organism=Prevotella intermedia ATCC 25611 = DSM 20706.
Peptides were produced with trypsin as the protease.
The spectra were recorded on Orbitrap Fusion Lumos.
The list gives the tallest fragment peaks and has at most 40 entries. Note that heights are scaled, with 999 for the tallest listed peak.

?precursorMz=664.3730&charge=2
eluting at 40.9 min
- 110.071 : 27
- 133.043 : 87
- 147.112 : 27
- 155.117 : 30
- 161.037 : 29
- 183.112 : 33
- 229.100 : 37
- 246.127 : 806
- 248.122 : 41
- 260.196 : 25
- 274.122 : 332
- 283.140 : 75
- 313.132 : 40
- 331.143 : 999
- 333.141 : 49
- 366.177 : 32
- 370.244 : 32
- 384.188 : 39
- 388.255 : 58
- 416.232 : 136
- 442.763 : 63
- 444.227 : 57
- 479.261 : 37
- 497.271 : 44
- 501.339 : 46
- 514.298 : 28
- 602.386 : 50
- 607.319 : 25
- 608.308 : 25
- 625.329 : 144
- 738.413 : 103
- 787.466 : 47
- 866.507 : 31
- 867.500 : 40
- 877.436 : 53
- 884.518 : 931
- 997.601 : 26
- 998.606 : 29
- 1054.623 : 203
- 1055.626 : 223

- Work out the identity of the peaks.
  147.11 y1 +K | 260.20 y2 +I | 388.26 y3 +Q | 501.34 y4 +L | 602.39 y5 +T | 787.47 y7 +GQ | 884.52 y8 +P | 442.76 y8^2 | 997.60 y9 +L | 1054.62 y10 +G | 274.12 b2 +C(+57.02)I | 331.14 b3 +G | 444.23 b4 +L | 370.24 y3-18 | 866.51 y8-18 | 867.50 y8-17 | 313.13 b3-18 | 133.04 a1 | 246.13 a2 | 416.23 a4 | 283.14 internal-PGQ | 384.19 internal-PGQT | 497.27 internal-PGQTL | 625.33 internal-PGQTLQ | 998.61 y9 13C | 1055.63 y10 13C

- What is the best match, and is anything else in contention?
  {"C(+57.02)IGLPGQTLQIK": 0.99}

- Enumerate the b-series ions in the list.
  b2, b3 and b4.

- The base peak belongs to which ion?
  The peak at m/z 331.143 is b3: the first 3 residues (CIG), charge 1+.

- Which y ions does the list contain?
  y1, y2, y3, y4, y5, y7, y8, y9 and y10.

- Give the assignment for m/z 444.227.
  m/z 444.227 is identified as b4, representing the first 4 residues (CIGL), charge 1+.